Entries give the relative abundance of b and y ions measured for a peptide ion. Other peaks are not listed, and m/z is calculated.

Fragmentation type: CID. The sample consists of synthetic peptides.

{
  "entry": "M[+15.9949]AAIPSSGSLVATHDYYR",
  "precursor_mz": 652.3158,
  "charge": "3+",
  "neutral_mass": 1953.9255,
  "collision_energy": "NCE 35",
  "mz": [219.080,290.117,403.201,616.273,728.347,776.873,833.415,868.934,904.452],
  "ab": [5,6,6,2,1,100,27,21,3],
  "ion": ["b2","b3","b4","y4","y13(2+)","y14(2+)","y15(2+)","y16(2+)","y17(2+)"]
}

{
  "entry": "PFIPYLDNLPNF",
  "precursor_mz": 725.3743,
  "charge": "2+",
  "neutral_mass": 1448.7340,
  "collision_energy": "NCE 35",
  "mz": [245.128,280.129,358.213,377.182,455.265,490.266,604.309,618.329,731.413,832.420,846.440,960.483,995.483,1073.567,1092.536,1170.619,1284.662],
  "ab": [21,5,51,81,2,11,5,19,23,12,8,8,1,57,100,3,4],
  "ion": ["b2","y2","b3","y3","b4","y4","y5","b5","b6","y7","b7","b8","y8","b9","y9","b10","b11"]
}

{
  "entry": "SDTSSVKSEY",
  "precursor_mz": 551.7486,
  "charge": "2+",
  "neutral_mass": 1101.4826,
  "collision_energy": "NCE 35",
  "mz": [182.081,203.066,304.114,311.124,353.174,391.146,398.156,400.195,450.719,461.212,478.178,508.233,526.251,577.246,625.319,705.341,712.351,792.373,799.383,900.431,921.416],
  "ab": [42,16,17,3,2,6,10,1,23,26,11,4,58,21,38,7,47,11,41,40,100],
  "ion": ["y1","b2","b3","y2","b7(2+)","b4","y3","y7(2+)","y8(2+)","b9(2+)","b5","y9(2+)","y4","b6","y5","b7","y6","b8","y7","y8","b9"]
}